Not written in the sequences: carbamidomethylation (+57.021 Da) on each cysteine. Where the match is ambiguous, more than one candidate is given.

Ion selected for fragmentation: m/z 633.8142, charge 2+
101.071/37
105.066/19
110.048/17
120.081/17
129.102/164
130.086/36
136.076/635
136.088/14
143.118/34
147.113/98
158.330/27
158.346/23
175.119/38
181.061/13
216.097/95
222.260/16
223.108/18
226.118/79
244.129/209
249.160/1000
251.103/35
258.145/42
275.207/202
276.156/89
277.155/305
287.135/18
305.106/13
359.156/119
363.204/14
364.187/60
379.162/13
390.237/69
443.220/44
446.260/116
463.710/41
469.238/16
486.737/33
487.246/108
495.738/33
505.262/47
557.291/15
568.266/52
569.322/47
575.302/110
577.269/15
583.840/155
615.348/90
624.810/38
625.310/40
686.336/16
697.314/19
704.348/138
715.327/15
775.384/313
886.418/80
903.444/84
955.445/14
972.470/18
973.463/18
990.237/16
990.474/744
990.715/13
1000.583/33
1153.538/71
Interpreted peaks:
ion	m/z
y_1	147.11
y_2	276.16
y_4	446.26
y_5	575.30
y_6	704.35
y_7	775.38
y_8	903.44
y_9	990.47
y_9++	495.74
y_10	1153.54
y_10++	577.27
b_2	277.16
b_3	364.19
y_1-H2O	129.10
y_1-NH3	130.09
y_2-H2O	258.15
y_5-H2O	557.29
y_6-H2O	686.34
y_8-NH3	886.42
y_8-H2O++	443.22
y_9-H2O	972.47
y_9-H2O++	486.74
y_10-H2O++	568.27
b_9-H2O	973.46
a_2	249.16
p-H2O++	624.81
int(SQ)	216.10
int(YS-CO)	223.11
int(YS)	251.10
int(SQA)	287.14
int(YSQ)	379.16
immonium Q	101.07
immonium Y	136.08
p-H2O++ isotope	625.31
Rank 1: LYSQAEEGIEK (prob. 99%)
PTMs: none
Formula: C55H87N13O21
Calculated mass: 1265.6139 Da
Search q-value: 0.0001
From protein: Vitellogenin (PSYICH_LOCUS4159, A0A9P0GA57)
Position in protein: 472-482
Protein's organism: Psylliodes chrysocephalus
Precursor neutral mass: 1265.614 Da

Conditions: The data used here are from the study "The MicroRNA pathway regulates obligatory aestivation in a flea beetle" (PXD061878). The biological material was derived from Psylliodes chrysocephalus. Conditions of this sample: material: whole body, adult females (pool of 4). The peptides come from proteins digested with trypsin. Acquisition: HCD on Q Exactive.